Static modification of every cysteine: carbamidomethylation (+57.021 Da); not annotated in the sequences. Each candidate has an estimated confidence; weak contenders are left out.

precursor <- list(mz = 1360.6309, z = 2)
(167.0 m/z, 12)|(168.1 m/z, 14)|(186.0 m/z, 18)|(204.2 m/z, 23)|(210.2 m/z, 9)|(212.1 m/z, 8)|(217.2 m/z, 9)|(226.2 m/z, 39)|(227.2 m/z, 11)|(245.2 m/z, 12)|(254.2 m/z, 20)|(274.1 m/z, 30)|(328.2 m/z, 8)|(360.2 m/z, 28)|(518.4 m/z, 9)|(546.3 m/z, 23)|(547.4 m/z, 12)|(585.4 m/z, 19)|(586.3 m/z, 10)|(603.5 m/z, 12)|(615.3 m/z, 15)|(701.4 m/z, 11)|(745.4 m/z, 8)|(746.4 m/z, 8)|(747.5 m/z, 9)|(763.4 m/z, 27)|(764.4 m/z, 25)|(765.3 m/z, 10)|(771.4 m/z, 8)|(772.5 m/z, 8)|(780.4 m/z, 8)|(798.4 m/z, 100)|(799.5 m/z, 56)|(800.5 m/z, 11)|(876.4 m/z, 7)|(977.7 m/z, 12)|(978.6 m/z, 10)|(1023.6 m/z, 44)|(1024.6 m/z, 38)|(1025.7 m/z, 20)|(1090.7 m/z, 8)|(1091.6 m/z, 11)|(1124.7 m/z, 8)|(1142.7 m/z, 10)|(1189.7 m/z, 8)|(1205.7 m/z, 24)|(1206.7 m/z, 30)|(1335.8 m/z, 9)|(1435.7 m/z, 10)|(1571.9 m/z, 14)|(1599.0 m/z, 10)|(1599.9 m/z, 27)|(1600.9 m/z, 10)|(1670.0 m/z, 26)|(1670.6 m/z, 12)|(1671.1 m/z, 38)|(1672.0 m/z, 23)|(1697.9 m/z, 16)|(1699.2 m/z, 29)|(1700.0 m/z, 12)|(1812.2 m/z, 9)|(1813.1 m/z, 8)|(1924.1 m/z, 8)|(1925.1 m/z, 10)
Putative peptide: RPCFSDLTLDETYVPKPFDGESF
How sure: 99%
Chemical formula: C123H178N28O40S; Calculated mass: 2719.2476 Da; Bonds covered: 11 of 22; Peptide ends: one end was not made by the enzyme
Explained peaks:
226.2 a2
254.2 b2
701.4 y6
745.4 b6-H2O
746.4 b6-NH3
763.4 b6
780.4 y7-H2O
798.4 y7
799.5 y7 M+1
876.4 b7
977.7 b8
1023.6 y9
1090.7 b9
1205.7 b10
1435.7 b12
1599.0 b13
1697.9 b14

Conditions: The peptides result from digestion with trypsin. The experiment used HCD for fragmentation. Fragment tolerance: 0.5 m/z.